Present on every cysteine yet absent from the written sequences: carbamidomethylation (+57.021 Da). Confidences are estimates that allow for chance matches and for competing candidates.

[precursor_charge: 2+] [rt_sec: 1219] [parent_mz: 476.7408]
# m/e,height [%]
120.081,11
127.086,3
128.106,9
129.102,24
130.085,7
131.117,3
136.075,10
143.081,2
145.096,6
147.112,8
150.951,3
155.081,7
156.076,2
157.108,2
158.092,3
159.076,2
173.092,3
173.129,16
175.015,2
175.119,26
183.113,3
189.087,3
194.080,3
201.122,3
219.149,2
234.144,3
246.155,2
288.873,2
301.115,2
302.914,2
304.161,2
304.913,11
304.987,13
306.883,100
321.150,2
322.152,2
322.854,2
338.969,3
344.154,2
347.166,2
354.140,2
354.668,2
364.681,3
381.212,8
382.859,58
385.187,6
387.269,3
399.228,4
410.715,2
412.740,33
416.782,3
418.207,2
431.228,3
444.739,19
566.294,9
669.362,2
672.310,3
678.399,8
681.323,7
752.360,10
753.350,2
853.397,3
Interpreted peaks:
147.112,y(1)
234.144,y(2)
381.212,y(3)
566.294,y(5)
681.323,y(6)
752.360,y(7)
853.397,y(8)
201.122,b(2)
129.102,y(1)-H2O
130.085,y(1)-NH3
418.207,y(8)-H2O++
183.113,b(2)-H2O
173.129,a(2)
120.081,imm F
Best hit: VTADGQFSK
Probability: 99%
Modified residues: none
Calculated monoisotopic mass: 951.4662 Da
Error: +0.9 ppm
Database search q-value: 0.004
Precursor neutral mass: 951.467 Da
Peptide ends: one end was not made by the enzyme

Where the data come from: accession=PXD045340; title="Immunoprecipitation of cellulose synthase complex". The sample was prepared from Arabidopsis thaliana. Sample details: material: seedlings; genotype: expressing LTi6b-GFP; treatment: control bait LTi6b-GFP; time: 10 days old; extract: GFP-Trap immunoprecipitation, on-bead trypsin digest. The digestion used trypsin. Fragmentation was carried out by HCD, with Q Exactive as the instrument.